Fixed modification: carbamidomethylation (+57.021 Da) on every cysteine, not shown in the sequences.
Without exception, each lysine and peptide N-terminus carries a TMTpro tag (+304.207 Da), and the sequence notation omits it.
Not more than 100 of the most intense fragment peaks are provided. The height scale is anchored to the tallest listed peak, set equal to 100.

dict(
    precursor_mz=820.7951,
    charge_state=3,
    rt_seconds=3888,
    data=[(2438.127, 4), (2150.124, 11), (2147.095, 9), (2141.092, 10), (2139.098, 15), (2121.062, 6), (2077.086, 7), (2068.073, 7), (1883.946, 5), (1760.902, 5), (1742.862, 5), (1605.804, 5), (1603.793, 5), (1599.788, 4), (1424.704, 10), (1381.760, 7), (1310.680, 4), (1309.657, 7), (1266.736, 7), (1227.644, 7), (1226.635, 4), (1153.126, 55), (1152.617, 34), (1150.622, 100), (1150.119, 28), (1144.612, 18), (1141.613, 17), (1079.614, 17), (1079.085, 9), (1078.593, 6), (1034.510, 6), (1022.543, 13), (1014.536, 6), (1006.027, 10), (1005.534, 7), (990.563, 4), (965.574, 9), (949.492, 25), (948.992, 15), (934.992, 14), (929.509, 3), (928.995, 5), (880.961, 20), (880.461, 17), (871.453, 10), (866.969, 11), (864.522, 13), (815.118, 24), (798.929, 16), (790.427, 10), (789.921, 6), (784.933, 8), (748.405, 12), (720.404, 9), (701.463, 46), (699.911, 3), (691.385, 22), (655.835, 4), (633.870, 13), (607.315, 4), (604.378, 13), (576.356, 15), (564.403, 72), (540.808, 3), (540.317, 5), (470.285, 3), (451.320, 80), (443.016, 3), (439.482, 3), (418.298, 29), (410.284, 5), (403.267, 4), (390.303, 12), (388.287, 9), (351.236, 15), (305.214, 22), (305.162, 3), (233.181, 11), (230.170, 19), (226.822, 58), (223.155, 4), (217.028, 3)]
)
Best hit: LWKDDDNTYHLK (0.99)
PTMs: only the fixed ones | Calculated monoisotopic mass: 2459.3630 Da | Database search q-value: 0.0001 | Measured neutral mass: 2459.363 Da | Stretches of unproven order: none
Fragment annotation:
305.214,cleaved tag
351.236,y3++
390.303,a1
418.298,b1
451.320,y1
540.317,y6++
564.403,y2
576.356,b4++
604.378,b2
633.870,b5++
691.385,b6++
701.463,y3
748.405,b7++
789.921,b8-H2O++
790.427,b8-H2O++ isotope
798.929,b8++
815.118,p-NH3+++
864.522,y4
871.453,b9-H2O++
880.461,b9++
880.961,b9++ isotope
928.995,y10++
948.992,b10++
949.492,b10++ isotope
965.574,y5
1005.534,b11++
1006.027,b11++ isotope
1079.614,y6
1266.736,b5
1309.657,y8
1381.760,b6
1424.704,y9

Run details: Cleaved with trypsin. Note that the instrument was Orbitrap Fusion Lumos.